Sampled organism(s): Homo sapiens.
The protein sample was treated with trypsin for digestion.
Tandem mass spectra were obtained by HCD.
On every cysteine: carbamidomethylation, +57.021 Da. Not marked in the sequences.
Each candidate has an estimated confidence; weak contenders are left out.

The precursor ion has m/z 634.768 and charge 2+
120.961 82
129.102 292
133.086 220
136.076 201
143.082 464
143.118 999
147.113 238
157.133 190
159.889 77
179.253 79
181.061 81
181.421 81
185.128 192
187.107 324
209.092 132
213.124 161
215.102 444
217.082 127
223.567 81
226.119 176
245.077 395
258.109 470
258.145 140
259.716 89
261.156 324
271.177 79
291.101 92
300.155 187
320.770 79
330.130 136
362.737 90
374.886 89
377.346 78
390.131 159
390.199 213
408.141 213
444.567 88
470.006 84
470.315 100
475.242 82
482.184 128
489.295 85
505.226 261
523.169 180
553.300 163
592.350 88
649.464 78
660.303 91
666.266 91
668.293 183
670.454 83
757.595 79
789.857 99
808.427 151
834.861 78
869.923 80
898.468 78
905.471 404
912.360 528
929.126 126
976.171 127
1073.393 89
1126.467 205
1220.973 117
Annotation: y1 +K at 147.113; y2 +N at 261.156; y3 +E at 390.199; y4 +D at 505.226; y5 +Y at 668.293; y7 +DE at 912.360; b1 +(+43.01)-V at 143.082; b2 +D at 258.109; y1-H2O at 129.102; internal DVD at 330.130; internal DEY-H2O at 390.131; internal DEY at 408.141; internal DEYD at 523.169; imm. Y at 136.076
Peptide call: (+43.01)-VDVDEYDENK, probability 0.99
PTMs: carbamylation on the N-terminus
Monoisotopic mass: 1267.5204 Da
Matched intensity: 34%
Bonds covered: 8 of 9
Source protein: Actin-related protein 2/3 complex subunit 5 (ARPC5, O15511)
Protein's organism: Homo sapiens